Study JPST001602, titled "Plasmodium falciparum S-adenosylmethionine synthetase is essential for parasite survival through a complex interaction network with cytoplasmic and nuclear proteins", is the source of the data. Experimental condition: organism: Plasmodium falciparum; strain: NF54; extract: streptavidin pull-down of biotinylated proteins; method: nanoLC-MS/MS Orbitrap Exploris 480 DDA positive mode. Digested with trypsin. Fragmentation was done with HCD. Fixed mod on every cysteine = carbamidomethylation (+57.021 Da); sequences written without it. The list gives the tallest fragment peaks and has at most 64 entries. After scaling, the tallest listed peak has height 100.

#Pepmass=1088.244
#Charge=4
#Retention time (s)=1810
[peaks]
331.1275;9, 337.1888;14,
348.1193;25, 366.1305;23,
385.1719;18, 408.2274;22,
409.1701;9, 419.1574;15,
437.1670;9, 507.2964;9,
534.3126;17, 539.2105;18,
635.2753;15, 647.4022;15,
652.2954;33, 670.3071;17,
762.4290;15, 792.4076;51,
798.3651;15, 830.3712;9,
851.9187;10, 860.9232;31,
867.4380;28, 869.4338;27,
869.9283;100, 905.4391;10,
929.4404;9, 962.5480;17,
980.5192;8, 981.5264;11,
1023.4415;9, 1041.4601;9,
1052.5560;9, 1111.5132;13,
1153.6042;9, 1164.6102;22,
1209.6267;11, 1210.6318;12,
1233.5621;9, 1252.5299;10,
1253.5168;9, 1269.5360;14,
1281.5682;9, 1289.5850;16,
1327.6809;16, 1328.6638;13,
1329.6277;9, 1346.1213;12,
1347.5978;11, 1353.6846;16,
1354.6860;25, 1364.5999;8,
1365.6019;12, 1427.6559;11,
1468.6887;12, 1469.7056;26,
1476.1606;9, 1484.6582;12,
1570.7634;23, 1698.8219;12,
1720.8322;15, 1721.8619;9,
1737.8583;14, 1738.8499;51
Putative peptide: EPSENIQNENNINYLNNETEEYNEQYSDSIDIHLHK, probability 0.90
Mods: none; Theoretical neutral mass: 4348.9269 Da; Matched intensity: 35%; Backbone bonds with an ion: 15 of 35; Neutral mass: 4348.947 Da
Fragment annotation:
652.2954,b6-H2O
348.1193,internal YSD-H2O
366.1305,internal YSD
1164.6102,y10
539.2105,b5-H2O
670.3071,b6
534.3126,y4
962.5480,y8
1289.5850,y21 2+
1327.6809,y11
647.4022,y5
762.4290,y6
798.3651,b7
1269.5360,b11
1365.6019,b12-NH3
1346.1213,y22 2+
1698.8219,y14
1484.6582,y24 2+
1427.6559,y23 2+
1252.5299,b11-NH3
1023.4415,b9-H2O
1041.4601,b9
331.1275,internal SEN
1476.1606,y24-NH3 2+
1364.5999,b12-H2O